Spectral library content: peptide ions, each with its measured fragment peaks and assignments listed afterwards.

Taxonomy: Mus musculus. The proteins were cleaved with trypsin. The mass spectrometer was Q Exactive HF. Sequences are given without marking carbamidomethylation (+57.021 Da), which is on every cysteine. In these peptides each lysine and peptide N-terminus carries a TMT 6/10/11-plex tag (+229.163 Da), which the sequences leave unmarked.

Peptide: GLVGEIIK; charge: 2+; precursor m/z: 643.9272
120.081: 6
136.076: 5
173.150: 6
175.119: 4
175.157: 3
176.160: 4
185.165: 2
186.153: 6
187.072: 3 = internal-GE
188.160: 11
211.668: 2
211.674: 10
218.150: 3
221.160: 3
222.157: 3
229.167: 4
230.170: 100 = cleaved tag
248.181: 4
259.197: 11 = a1
272.172: 4
286.139: 2 = internal-VGE
287.192: 49 = b1
300.156: 5 = internal-GEI
313.244: 2
315.259: 2
329.239: 3
345.197: 3
359.249: 2 = y1-NH3
372.281: 40 = a2
375.272: 2
376.276: 63 = y1
399.224: 5 = internal-LVGE
400.276: 60 = b2
433.297: 2
436.785: 3
447.313: 2
471.350: 15 = a3
489.360: 33 = y2
499.345: 33 = b3
501.305: 2
512.341: 2
530.351: 5
546.382: 2
556.366: 18 = b4
602.445: 20 = y3
629.857: 2
650.334: 2
657.414: 21 = a5
684.406: 2
685.409: 75 = b5
731.486: 5 = y4
770.499: 11 = y5-H2O
788.509: 26 = y5
798.493: 35 = b6
883.583: 3 = a7
887.577: 11 = y6
911.576: 11 = b7
929.589: 3
1000.662: 4 = y7
1057.685: 5
1128.721: 12
1129.721: 18
1131.729: 12
1132.728: 15
Est. probability: 99%

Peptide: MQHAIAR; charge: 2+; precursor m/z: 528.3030
136.076: 3
141.102: 3
154.061: 11
157.109: 4 = y1-H2O
158.093: 34 = y1-NH3
172.072: 6
173.150: 4
175.119: 100 = y1
176.160: 4
185.129: 3
186.153: 3
188.092: 4
188.160: 3
197.129: 26
209.103: 5
212.694: 8
215.114: 5
221.103: 2
223.155: 4
225.123: 15
226.119: 11
227.103: 7
229.130: 2 = y2-NH3
230.170: 31 = cleaved tag
241.130: 4
246.156: 2 = y2
248.181: 12
249.098: 2
251.114: 10
251.150: 2
252.098: 10
269.124: 31
273.212: 3
287.135: 17
292.104: 3
299.670: 10
304.029: 2
304.161: 3
313.668: 18
326.171: 3
333.215: 2 = a1
337.162: 3 = internal-QHA
349.186: 6 = b4++
354.166: 4
361.211: 5 = b1
376.275: 4
400.219: 2
430.277: 2 = y4
461.274: 3 = a2
468.245: 2
489.269: 16 = b2
503.293: 6
510.267: 3
540.239: 2
543.247: 2
567.336: 2 = y5
598.333: 4 = a3
616.378: 3
626.329: 9 = b3
695.395: 3 = y6
697.366: 5 = b4
897.474: 4
898.472: 12
901.480: 5
Est. probability: 99%

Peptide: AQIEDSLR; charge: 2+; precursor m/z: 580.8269
120.081: 7
136.076: 7
158.093: 23 = y1-NH3
172.108: 5
173.092: 5
173.129: 8
173.150: 5
175.119: 51 = y1
175.157: 3
176.160: 5
185.092: 4
186.153: 6
188.160: 10
197.129: 4
214.155: 3
215.114: 12
229.167: 4
230.170: 81 = cleaved tag
232.140: 100
248.181: 3
271.176: 4 = y2-NH3
272.171: 4
273.212: 7 = a1
287.192: 8
288.203: 4 = y2
301.162: 6
301.207: 11 = b1
303.223: 6
330.141: 9
331.218: 17
347.167: 18
359.213: 14
371.192: 3 = internal-QIE
372.281: 5
375.235: 30 = y3
376.276: 22
401.269: 4 = a2
429.266: 24 = b2
431.282: 6
441.266: 4
456.266: 3
459.276: 23
460.251: 6
463.307: 4
473.329: 6
490.262: 5 = y4
514.355: 5 = a3
539.340: 8
542.350: 10 = b3
544.366: 7
557.313: 6
572.361: 15
585.308: 20
640.388: 7
671.394: 5 = b4
673.407: 8
701.403: 25
786.420: 22 = b5
855.440: 4 = b6-H2O
873.450: 5 = b6
929.514: 5
1002.516: 5
1003.519: 13
1006.528: 8
Est. probability: 99%

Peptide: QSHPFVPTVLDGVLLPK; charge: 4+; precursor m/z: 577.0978
120.081: 15 = immonium F
181.097: 6 = internal-PT-H2O
183.112: 3
199.108: 5 = internal-PT
208.759: 3
211.709: 3
217.133: 11 = internal-PF-CO
229.118: 4 = internal-LD
229.167: 3
230.170: 45 = cleaved tag
237.168: 14 = y2++
239.095: 6
245.128: 4 = internal-PF
248.181: 5
270.181: 5 = internal-GVL
280.129: 3
280.166: 5 = internal-VPT-H2O
285.009: 15
291.663: 5 = b3++
298.176: 5 = internal-VPT
299.062: 4
301.207: 9
329.128: 3
355.070: 14
376.276: 39 = y1
382.753: 3
399.726: 30
413.724: 26 = b5++
445.261: 5 = b2
449.260: 18
463.258: 51 = b6++
464.271: 12
473.328: 100 = y2
519.312: 5
523.343: 4
526.287: 4 = internal-PTVLD
553.303: 18 = b8-H2O++
553.804: 18 = b8-H2O++ isotope
554.326: 5 = a3
562.307: 7 = b8++
582.319: 37 = b3
586.412: 6 = y3
597.845: 4
602.837: 4 = b9-H2O++
709.610: 11
798.445: 5 = a5
826.440: 12 = b5
897.514: 5 = a6
925.509: 25 = b6
Est. probability: 99%

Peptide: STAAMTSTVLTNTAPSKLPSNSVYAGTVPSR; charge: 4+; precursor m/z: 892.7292
136.076: 5 = immonium Y
153.066: 5
171.077: 12
175.119: 20 = y1
198.088: 5 = internal-TN-H2O
215.139: 11 = internal-LT
216.098: 19 = internal-TN
230.170: 84 = cleaved tag
254.113: 11
299.134: 22 = internal-PSN
317.202: 4 = b1
342.178: 19 = y3-NH3
346.186: 5
359.203: 23 = y3
373.707: 6
376.275: 7
382.712: 5
387.704: 16
396.710: 50
412.219: 5 = internal-LPSN
418.249: 5 = b2
422.215: 22
431.221: 11
463.733: 14
472.739: 30
481.744: 14
489.288: 19 = b3
514.356: 5
531.278: 13
532.329: 5 = a4
542.350: 21 = internal-PSK
550.262: 4
559.320: 10 = y5
560.324: 100 = b4
616.341: 12 = y6
627.439: 16
647.348: 10
655.433: 22 = internal-PSKL
687.379: 18 = y7
691.364: 94 = b5
708.356: 9
764.416: 5 = a6
792.412: 28 = b6
850.441: 26 = y8
861.435: 20 = b7-H2O
879.442: 9 = b7
903.510: 4
944.471: 7
946.523: 4 = y16++
953.561: 4
962.481: 56 = b8-H2O
968.107: 4
980.492: 20 = b8
986.046: 11 = y17-H2O++
995.051: 40 = y17++
1030.569: 23 = y18++
1061.551: 15 = b9-H2O
1079.562: 16 = b9
1129.599: 9 = y20-NH3++
1192.650: 5 = b10
1232.309: 4
1334.669: 53 = y13
1447.756: 14 = y14
1834.980: 4
Est. probability: 99%